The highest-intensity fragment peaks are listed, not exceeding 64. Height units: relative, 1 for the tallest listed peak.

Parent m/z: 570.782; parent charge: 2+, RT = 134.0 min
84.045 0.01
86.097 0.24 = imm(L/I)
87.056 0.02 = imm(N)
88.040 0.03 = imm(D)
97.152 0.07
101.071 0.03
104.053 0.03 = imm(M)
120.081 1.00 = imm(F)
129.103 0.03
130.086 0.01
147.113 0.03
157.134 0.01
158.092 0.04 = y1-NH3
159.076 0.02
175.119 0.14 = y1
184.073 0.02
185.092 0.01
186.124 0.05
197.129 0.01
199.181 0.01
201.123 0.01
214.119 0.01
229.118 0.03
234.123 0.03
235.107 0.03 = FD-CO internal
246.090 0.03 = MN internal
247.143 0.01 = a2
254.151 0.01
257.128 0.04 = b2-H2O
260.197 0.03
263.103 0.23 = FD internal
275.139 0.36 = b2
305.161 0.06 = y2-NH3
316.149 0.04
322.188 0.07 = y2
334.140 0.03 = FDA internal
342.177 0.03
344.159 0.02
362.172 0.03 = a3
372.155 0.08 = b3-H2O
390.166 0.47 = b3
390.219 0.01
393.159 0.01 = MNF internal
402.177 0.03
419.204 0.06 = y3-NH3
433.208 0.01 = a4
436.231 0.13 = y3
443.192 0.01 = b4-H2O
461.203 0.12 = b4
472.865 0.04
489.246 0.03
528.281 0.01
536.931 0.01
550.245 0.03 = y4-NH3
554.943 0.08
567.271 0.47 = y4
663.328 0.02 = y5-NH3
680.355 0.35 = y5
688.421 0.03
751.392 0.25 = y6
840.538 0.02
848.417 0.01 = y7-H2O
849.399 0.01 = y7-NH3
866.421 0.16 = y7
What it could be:
1) (fo)-VFDAIMNFR (prob. 0.85)
Modified residues: formylation on the N-terminus; Chemical formula: C52H77N13O14S; Share of listed intensity explained: 85%; Protein: Elongation factor 2 (Eef2, P58252); Residues: 300-308; Species: Mus musculus; Neutral mass: 1139.549 Da; Residues whose order the peaks leave open: V1-F2

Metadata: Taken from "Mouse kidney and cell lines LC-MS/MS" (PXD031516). Sampled organism(s): Mus musculus. The study characterises ZNG1 (a COG0523 GTPase) as a zinc metallochaperone that activates the zinc metalloprotease METAP1 and regulates cellular zinc homeostasis. Mouse tissues from wild-type and Zng1 knockout mice, some fed a low-zinc diet, were analysed by shotgun and targeted or data-independent proteomics. Only a single wild-type run is deposited here. Sample details: genotype: wild type. Proteolytic enzyme: trypsin. Spectra were acquired by HCD fragmentation.